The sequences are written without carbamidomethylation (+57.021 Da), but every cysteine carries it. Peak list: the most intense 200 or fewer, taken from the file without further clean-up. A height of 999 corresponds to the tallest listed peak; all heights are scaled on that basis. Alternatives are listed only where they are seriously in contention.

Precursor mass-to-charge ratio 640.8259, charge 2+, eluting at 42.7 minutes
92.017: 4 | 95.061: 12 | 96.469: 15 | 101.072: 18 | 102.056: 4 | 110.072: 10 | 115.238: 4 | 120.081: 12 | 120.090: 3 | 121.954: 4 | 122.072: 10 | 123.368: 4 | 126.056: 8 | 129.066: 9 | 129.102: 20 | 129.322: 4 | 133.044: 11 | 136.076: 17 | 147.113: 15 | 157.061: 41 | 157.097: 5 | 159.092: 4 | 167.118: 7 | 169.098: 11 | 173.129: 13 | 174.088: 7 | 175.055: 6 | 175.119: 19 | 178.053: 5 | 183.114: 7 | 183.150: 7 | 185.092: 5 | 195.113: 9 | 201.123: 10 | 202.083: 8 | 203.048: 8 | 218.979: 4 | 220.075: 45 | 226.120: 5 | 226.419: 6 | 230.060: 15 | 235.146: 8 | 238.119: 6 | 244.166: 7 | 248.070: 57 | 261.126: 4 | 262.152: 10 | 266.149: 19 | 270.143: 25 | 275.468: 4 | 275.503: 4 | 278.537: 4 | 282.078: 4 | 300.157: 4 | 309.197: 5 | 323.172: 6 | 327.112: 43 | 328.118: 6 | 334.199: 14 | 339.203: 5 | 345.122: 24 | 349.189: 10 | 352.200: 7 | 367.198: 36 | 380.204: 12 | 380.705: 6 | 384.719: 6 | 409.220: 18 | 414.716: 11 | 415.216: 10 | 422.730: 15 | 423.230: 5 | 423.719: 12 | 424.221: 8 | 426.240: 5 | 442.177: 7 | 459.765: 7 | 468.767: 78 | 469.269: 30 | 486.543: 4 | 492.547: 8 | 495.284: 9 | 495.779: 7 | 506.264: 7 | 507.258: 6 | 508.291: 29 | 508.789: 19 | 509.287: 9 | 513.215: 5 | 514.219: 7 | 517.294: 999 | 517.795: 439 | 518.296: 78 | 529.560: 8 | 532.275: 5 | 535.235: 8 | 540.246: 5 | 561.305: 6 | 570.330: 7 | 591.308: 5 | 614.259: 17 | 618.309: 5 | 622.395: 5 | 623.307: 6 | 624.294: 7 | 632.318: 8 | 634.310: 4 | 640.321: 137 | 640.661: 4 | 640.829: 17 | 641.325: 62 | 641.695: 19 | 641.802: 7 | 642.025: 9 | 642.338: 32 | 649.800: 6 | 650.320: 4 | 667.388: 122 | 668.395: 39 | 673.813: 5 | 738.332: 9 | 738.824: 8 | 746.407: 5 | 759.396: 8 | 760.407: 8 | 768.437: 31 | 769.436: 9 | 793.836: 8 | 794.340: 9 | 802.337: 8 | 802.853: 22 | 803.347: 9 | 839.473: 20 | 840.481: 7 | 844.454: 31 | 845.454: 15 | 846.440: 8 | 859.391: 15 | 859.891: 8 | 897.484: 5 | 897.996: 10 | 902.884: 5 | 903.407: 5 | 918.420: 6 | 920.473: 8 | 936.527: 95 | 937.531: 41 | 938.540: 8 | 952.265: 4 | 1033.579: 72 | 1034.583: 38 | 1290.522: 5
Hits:
#1 CSPPATPPQGIR: 0.99
PTMs: only the fixed ones; Precursor error: +2.3 ppm; Bond coverage: 6 of 11; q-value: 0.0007; From protein: Fibronectin type-III domain-containing protein (WBGene00107389, A0A8R1UDF7); Residues: 1675-1686; Measured neutral mass: 1279.637 Da
Fragment matches: 101.072 imm. Q, 133.044 a1, 157.097 int. SP-28, 167.118 int. PP-28, 169.098 int. PA, 175.119 y1, 185.092 int. SP, 195.113 int. PP, 220.075 a2, 226.120 int. PQ, 230.060 b2-18, 248.070 b2, 266.149 int. PPA, 270.143 int. PAT, 323.172 int. PPQ, 327.112 b3-18, 328.118 b3-18+i, 334.199 y6(2+), 345.122 b3, 367.198 int. PPAT, 384.719 y7(2+), 424.221 int. TPPQ, 442.177 b4, 459.765 y9-18(2+), 468.767 y9(2+), 469.269 y9(2+)+i, 508.291 y10-18(2+), 508.789 y10-18(2+)+i, 509.287 y10-18(2+)+2i, 513.215 b5, 517.294 y10(2+), 517.795 y10(2+)+i, 518.296 y10(2+)+2i, 561.305 int. PPATPP, 614.259 b6, 632.318 precursor-17(2+), 640.829 precursor(2+), 667.388 y6, 668.395 y6+i, 768.437 y7, 769.436 y7+i, 839.473 y8, 840.481 y8+i, 918.420 b9-18, 936.527 y9, 937.531 y9+i, 938.540 y9+2i, 1033.579 y10, 1034.583 y10+i

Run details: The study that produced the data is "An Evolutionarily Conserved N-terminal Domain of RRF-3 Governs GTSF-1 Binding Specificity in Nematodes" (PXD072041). Species in the dataset: Caenorhabditis briggsae and Pristionchus pacificus. Enzyme used for proteolysis: trypsin. Acquired on Q Exactive Plus with HCD.